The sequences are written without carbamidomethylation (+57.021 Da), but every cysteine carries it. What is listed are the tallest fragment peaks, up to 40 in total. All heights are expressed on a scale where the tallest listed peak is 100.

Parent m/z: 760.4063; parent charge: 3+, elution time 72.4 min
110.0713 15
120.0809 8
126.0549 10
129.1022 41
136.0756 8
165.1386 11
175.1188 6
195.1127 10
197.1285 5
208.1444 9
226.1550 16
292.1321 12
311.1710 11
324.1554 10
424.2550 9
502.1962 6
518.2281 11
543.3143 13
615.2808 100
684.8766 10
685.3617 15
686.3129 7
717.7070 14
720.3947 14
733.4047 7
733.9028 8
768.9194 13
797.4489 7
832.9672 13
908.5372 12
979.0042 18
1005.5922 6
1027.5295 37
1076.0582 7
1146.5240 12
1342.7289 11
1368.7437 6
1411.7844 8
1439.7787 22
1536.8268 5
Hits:
- KPPPVYRPVVPPEHAPPECL [90%]
Mods: only the fixed ones | Elemental formula: C106H163N27O27S | Precursor mass error: +1.7 ppm | Share of listed intensity explained: 55% | Backbone bonds with an ion: 8 of 19 | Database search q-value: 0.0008 | Species: Bos taurus
Ion assignments:
* 615.2808 = y5
* 1027.5295 = y18++
* 979.0042 = y17++
* 226.1550 = b2
* 110.0713 = imm(H)
* 717.7070 = y19+++
* 832.9672 = b15++
* 1146.5240 = y10
* 292.1321 = y2
* 518.2281 = y4
* 195.1127 = int. PP
* 324.1554 = int. PPE
* 208.1444 = b2-H2O
* 136.0756 = imm(Y)
* 686.3129 = y6
* 797.4489 = b14++
* 1076.0582 = y19++
* 197.1285 = int. PV

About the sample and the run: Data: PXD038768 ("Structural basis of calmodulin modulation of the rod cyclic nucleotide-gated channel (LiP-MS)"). Taxon: Bos taurus. Experimental condition: material: rod outer segment membranes. Digestion protease: trypsin. Instrument = Orbitrap Exploris 480; fragmentation = HCD.